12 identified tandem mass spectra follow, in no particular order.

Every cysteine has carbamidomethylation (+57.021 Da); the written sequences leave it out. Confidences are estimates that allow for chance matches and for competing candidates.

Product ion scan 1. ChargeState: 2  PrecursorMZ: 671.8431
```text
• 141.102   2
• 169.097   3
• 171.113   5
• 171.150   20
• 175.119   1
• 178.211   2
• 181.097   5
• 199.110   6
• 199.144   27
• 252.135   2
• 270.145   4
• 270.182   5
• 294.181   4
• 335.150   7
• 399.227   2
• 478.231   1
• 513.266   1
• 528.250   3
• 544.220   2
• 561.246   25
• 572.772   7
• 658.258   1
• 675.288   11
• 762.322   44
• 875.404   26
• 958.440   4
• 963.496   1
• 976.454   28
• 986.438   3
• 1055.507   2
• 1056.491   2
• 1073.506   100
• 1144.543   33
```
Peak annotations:
* 175.12 = y1 +R
* 335.15 = y2 +C
* 561.25 = y4 +PE
* 675.29 = y5 +N
* 762.32 = y6 +S
* 875.40 = y7 +L
* 976.45 = y8 +T
* 1073.51 = y9 +P
* 1144.54 = y10 +A
* 572.77 = y10²⁺
* 199.14 = b2 +VV
* 270.18 = b3 +A
* 544.22 = y4-NH3
* 658.26 = y5-NH3
* 958.44 = y8-H2O
* 528.25 = y9-H2O²⁺
* 171.15 = a2
* 141.10 = internal AP-CO
* 169.10 = internal AP
* 171.11 = internal VA
* 181.10 = internal PT-H2O
* 199.11 = internal PT
* 252.14 = internal APT-H2O
* 270.15 = internal APT
* 399.23 = internal PTLS
* 513.27 = internal PTLSN
First choice: VVAPTLSNPECR, very strong, 99%

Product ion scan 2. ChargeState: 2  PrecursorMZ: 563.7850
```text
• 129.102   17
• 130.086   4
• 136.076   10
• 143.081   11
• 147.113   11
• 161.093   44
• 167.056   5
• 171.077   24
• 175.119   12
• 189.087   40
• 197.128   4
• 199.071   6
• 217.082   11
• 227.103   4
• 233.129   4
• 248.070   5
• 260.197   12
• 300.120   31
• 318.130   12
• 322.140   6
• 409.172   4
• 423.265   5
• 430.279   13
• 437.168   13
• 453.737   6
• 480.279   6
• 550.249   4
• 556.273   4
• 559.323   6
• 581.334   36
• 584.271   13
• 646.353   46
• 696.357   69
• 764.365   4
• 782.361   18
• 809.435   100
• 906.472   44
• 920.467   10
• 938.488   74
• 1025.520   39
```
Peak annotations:
* 147.11 = y1 +K
* 260.20 = y2 +I
* 423.27 = y3 +Y
* 480.28 = y4 +G
* 581.33 = y5 +T
* 696.36 = y6 +D
* 809.44 = y7 +I
* 938.49 = y8 +E
* 1025.52 = y9 +S
* 189.09 = b2 +TS
* 318.13 = b3 +E
* 129.10 = y1-H2O
* 130.09 = y1-NH3
* 920.47 = y8-H2O
* 171.08 = b2-H2O
* 300.12 = b3-H2O
* 161.09 = a2
* 199.07 = internal SE-H2O
* 217.08 = internal SE
* 322.14 = internal TGY
* 437.17 = internal DTGY
* 136.08 = imm(Y)
First choice: TSEIDTGYIK, very strong, 99%

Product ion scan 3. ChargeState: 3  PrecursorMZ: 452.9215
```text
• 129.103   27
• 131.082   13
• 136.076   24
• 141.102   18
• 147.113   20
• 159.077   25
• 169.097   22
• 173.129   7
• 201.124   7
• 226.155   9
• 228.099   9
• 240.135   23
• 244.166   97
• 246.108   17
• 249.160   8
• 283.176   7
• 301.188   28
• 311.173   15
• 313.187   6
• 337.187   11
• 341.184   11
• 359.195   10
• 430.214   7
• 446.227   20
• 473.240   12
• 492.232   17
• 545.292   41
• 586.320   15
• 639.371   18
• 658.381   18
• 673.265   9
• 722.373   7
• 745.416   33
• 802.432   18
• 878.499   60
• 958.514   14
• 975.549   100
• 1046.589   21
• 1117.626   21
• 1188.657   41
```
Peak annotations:
* 639.37 = y6
* 878.50 = y9 +PAA
* 975.55 = y10 +P
* 1046.59 = y11 +A
* 1117.63 = y12 +A
* 1188.66 = y13 +A
* 169.10 = b2 +AP
* 240.14 = b3 +A
* 311.17 = b4 +A
* 586.32 = y13-NH3²⁺
* 141.10 = a2
* 283.18 = a4
* 337.19 = internal AAPP
First choice: APAAAPPAAPGGRPR, strong, 90%

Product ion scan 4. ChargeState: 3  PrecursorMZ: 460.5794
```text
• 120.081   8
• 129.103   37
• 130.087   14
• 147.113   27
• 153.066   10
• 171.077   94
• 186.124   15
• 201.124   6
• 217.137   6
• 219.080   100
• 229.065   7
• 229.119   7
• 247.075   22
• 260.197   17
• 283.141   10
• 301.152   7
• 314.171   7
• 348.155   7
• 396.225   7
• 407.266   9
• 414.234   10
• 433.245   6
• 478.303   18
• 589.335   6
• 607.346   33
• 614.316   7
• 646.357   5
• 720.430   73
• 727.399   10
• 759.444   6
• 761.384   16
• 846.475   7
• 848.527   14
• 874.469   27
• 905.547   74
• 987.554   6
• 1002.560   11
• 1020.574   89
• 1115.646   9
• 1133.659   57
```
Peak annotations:
* 147.11 = y1 +K
* 260.20 = y2 +I
* 407.27 = y3 +F
* 478.30 = y4 +A
* 607.35 = y5 +E
* 720.43 = y6 +L
* 848.53 = y7 +K
* 905.55 = y8 +G
* 1020.57 = y9 +D
* 1133.66 = y10 +L
* 247.08 = b2 +DM
* 129.10 = y1-H2O
* 130.09 = y1-NH3
* 589.34 = y5-H2O
* 1002.56 = y9-H2O
* 1115.65 = y10-H2O
* 229.07 = b2-H2O
* 219.08 = a2
* 186.12 = internal GK
* 201.12 = internal LD-CO
* 229.12 = internal LD
* 301.15 = internal DGK
* 314.17 = internal LEA
* 348.16 = internal EAF
* 414.23 = internal LDGK
* 120.08 = imm(F)
First choice: DMLDGKLEAFIK, very strong, 99%

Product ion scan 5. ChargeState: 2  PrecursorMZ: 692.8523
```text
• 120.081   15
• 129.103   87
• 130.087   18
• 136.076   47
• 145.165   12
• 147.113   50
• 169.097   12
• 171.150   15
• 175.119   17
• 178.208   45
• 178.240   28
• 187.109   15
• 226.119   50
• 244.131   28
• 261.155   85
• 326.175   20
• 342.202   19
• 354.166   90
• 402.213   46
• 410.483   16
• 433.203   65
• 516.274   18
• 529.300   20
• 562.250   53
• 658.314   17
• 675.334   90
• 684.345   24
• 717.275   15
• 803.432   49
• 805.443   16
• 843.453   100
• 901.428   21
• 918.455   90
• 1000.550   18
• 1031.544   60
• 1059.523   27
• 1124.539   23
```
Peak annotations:
* 147.11 = y1 +K
* 261.16 = y2 +N
* 433.20 = y4 +GD
* 562.25 = y5 +E
* 675.33 = y6 +L
* 803.43 = y7 +K
* 402.21 = y7²⁺
* 918.46 = y8 +D
* 1031.54 = y9 +L
* 516.27 = y9²⁺
* 354.17 = b3 +(pyro)-QEI
* 1124.54 = b10
* 129.10 = y1-H2O
* 130.09 = y1-NH3
* 244.13 = y2-NH3
* 658.31 = y6-NH3
* 901.43 = y8-NH3
* 805.44 = b7-H2O
* 326.18 = a3
* 684.35 = precursor-NH3²⁺
* 342.20 = internal ILD
First choice: (pyro)-QEILDKLEGDNK, very strong, 99%

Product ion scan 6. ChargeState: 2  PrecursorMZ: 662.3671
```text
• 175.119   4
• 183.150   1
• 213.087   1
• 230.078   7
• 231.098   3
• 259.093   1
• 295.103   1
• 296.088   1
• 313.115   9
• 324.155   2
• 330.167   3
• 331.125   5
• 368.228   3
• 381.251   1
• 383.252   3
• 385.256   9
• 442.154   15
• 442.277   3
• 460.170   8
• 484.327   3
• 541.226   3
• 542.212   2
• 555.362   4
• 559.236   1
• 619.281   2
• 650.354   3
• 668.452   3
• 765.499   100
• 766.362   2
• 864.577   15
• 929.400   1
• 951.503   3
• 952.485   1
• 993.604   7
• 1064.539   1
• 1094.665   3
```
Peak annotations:
* 175.12 = y1 +R
* 385.26 = y3 +PL
* 484.33 = y4 +V
* 555.36 = y5 +A
* 668.45 = y6 +L
* 765.50 = y7 +P
* 383.25 = y7²⁺
* 864.58 = y8 +V
* 993.60 = y9 +E
* 1094.67 = y10 +T
* 230.08 = b2 +DN
* 331.13 = b3 +T
* 460.17 = b4 +E
* 559.24 = b5 +V
* 368.23 = y3-NH3
* 313.12 = b3-H2O
* 442.15 = b4-H2O
* 541.23 = b5-H2O
* 542.21 = b5-NH3
* 213.09 = internal TE-H2O
* 231.10 = internal TE
* 330.17 = internal TEV
* 381.25 = internal VPLA
First choice: DNTEVPLAVPLR, very strong, 99%

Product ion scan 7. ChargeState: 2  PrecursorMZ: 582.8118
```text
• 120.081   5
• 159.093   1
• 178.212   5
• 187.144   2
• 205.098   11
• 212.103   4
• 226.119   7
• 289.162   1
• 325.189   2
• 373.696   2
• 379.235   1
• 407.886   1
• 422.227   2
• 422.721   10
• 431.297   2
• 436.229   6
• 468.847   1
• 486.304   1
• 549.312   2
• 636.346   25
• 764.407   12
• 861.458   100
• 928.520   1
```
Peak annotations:
* 289.16 = y3 +GGR
* 436.23 = y4 +F
* 549.31 = y5 +L
* 636.35 = y6 +S
* 764.41 = y7 +Q
* 861.46 = y8 +P
* 205.10 = b2 +FG
* 373.70 = y7-H2O²⁺
* 422.23 = y8-H2O²⁺
* 422.72 = y8-NH3²⁺
* 226.12 = internal PQ
* 325.19 = internal VPQ
* 120.08 = imm(F)
First choice: FGVPQSLFGGR, very strong, 99%

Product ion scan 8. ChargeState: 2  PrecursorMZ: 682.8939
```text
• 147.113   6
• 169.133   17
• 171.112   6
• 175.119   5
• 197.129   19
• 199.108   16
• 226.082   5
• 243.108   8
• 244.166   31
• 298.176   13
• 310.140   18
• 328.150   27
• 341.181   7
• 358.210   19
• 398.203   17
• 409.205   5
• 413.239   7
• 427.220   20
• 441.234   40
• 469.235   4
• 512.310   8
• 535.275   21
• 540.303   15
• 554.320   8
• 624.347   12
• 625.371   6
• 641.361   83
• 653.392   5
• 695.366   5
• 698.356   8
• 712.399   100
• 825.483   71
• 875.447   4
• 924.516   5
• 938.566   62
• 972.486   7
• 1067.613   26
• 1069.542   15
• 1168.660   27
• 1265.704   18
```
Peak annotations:
* 147.11 = y1 +K
* 244.17 = y2 +P
* 358.21 = y3 +N
* 641.36 = y6 +PSV
* 712.40 = y7 +A
* 825.48 = y8 +I
* 938.57 = y9 +L
* 1067.61 = y10 +E
* 1168.66 = y11 +T
* 1265.70 = y12 +P
* 197.13 = b2 +VP
* 298.18 = b3 +T
* 427.22 = b4 +E
* 540.30 = b5 +L
* 653.39 = b6 +I
* 341.18 = y3-NH3
* 695.37 = y7-NH3
* 409.21 = b4-H2O
* 169.13 = a2
* 512.31 = a5
* 171.11 = internal PT-CO
* 199.11 = internal PT
* 310.14 = internal PTE-H2O
* 328.15 = internal PTE
* 398.20 = internal PSVN
* 441.23 = internal PTEL
* 554.32 = internal PTELI
First choice: VPTELIAPSVNPK, very strong, 99%

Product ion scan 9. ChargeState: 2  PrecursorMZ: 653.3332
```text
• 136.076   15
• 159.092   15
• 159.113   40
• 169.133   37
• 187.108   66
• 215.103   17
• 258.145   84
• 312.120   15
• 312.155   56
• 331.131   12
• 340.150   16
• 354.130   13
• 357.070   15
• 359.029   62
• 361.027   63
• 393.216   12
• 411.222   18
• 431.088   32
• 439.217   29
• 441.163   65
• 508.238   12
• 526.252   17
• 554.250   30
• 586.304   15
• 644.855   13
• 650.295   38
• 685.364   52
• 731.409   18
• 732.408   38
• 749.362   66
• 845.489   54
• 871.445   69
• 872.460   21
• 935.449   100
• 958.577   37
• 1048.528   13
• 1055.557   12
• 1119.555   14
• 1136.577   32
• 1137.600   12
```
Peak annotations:
* 650.30 = y5
* 749.36 = y6 +V
* 935.45 = y7 +W
* 1048.53 = y8 +L
* 1119.56 = y9 +A
* 187.11 = b2 +SV
* 258.15 = b3 +A
* 685.36 = y6-CH4SO
* 871.45 = y7-CH4SO
* 159.11 = a2
* 159.09 = imm(W)
First choice: SVALWVEAM(ox)QR, very strong, 99%

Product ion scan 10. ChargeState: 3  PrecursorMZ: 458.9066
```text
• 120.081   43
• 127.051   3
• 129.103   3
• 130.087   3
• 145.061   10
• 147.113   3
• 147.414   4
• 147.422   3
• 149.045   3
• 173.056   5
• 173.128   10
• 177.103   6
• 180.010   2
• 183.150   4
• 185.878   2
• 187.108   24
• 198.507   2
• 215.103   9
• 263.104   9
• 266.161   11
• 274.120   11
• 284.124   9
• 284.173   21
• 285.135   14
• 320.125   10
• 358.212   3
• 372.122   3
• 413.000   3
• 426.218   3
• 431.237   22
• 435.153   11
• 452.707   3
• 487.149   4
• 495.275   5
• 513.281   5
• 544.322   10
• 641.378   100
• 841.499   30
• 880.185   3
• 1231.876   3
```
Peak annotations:
* 147.11 = y1 +K
* 284.17 = y2 +H
* 431.24 = y3 +F
* 544.32 = y4 +L
* 641.38 = y5 +P
* 841.50 = y7 +SL
* 173.06 = b2 +DG
* 320.13 = b3 +F
* 435.15 = b4 +D
* 129.10 = y1-H2O
* 130.09 = y1-NH3
* 266.16 = y2-H2O
* 145.06 = a2
* 187.11 = internal VS
* 215.10 = internal DV
* 263.10 = internal FD
* 285.14 = internal FH
* 358.21 = internal PLF
* 495.28 = internal PLFH
* 120.08 = imm(F)
First choice: DGFDVSLPLFHK, very strong, 99%

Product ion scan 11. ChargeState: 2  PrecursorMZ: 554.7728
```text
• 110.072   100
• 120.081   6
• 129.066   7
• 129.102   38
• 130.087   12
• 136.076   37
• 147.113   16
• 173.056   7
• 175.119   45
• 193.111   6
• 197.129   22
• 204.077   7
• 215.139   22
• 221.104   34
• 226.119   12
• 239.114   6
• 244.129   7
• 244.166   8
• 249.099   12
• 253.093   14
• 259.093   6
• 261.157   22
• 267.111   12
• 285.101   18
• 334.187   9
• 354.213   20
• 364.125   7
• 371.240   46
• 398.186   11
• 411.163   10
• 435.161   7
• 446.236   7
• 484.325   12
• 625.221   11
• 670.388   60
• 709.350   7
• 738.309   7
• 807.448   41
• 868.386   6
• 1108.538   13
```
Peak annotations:
* 175.12 = y1 +R
* 371.24 = y3 +PV
* 484.33 = y4 +I
* 670.39 = y6 +DA
* 807.45 = y7 +H
* 173.06 = b2 +GD
* 625.22 = b6
* 738.31 = b7 +I
* 354.21 = y3-NH3
* 1108.54 = precursor
* 197.13 = internal PV
* 239.11 = internal EH-CO
* 249.10 = internal EH-H2O
* 253.09 = internal HD
* 267.11 = internal EH
* 110.07 = imm(H)
First choice: GDEHDAIPVR, very strong, 99%

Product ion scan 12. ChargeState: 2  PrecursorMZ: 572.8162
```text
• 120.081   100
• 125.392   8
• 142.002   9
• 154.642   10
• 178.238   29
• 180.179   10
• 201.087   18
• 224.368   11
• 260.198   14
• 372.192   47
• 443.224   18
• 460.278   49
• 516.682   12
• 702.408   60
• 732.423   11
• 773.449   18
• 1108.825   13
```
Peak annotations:
* 260.20 = y2 +LK
* 460.28 = y4 +AE
* 702.41 = y6 +EI
* 773.45 = y7 +A
* 372.19 = b3 +(pyro)-QLF
* 443.22 = b4 +A
* 201.09 = internal AE
* 120.08 = imm(F)
First choice: (pyro)-QLFAEIAELK, strong, 90%

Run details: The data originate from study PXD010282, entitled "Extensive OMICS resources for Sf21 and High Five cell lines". Species in the dataset: Spodoptera frugiperda and Trichoplusia ni. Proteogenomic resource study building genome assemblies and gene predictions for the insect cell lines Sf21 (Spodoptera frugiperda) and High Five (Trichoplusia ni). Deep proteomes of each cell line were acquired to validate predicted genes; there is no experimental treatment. The peptides come from proteins digested with trypsin. Fragments with a clear isotope pattern were recalculated as singly charged ions.